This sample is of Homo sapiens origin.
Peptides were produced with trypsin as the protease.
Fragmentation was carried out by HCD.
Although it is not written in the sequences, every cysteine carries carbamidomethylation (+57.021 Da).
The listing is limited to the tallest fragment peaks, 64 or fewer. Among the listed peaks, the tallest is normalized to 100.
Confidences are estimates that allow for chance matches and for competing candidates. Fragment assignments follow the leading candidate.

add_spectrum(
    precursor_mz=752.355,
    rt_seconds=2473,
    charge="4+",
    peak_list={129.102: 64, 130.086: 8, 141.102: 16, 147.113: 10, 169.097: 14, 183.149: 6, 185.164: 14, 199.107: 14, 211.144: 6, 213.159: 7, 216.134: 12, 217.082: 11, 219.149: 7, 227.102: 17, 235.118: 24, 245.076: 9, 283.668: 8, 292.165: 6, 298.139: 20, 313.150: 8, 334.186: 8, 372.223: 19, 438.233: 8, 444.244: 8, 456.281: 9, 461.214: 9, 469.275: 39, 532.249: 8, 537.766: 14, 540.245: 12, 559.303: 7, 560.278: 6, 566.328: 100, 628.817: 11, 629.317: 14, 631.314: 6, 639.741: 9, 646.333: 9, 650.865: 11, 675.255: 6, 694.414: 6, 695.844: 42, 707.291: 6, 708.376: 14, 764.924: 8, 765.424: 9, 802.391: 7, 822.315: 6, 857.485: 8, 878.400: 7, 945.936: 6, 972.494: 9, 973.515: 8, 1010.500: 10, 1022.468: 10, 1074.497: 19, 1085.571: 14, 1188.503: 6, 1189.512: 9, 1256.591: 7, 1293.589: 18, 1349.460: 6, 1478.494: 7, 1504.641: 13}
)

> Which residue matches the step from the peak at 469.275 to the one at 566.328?
Measured gap 97.053 versus residue mass 97.053: a match to proline (P).

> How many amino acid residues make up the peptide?
Residues: 26.

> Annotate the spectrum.
147.113 → y1 +K
372.223 → y3 +PQ
469.275 → y4 +P
566.328 → y5 +P
283.668 → y5^2+
857.485 → y7 +YK
650.865 → y11^2+
708.376 → y12^2+ +D
764.924 → y13^2+ +L
169.097 → b2 +AP
298.139 → b3 +E
532.249 → b5 +PH
631.314 → b6 +V
675.255 → b12^2+
129.102 → y1-18
130.086 → y1-17
141.102 → a2
292.165 → PPP internal
334.186 → PHV internal
444.244 → LDSK internal
461.214 → PEPH internal
560.278 → PEPHV internal
765.424 → y13^2+ iso1

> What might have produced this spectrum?
1. APEPHVEEDDDDELDSKLN[Deamidated]YKPPPQK, 0.99

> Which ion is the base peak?
That's y5 at m/z 566.328, in other words the last 5 residues (PPPQK), charge 1+.

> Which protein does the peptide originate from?
Rho GDP-dissociation inhibitor 2 (ARHGDIB, P52566), residues 5 to 30.

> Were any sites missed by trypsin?
1, C-terminal to K17.

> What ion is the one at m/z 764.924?
You are looking at y13^2+ at m/z 764.924, which corresponds to the last 13 residues (LDSKLNYKPPPQK), charge 2+.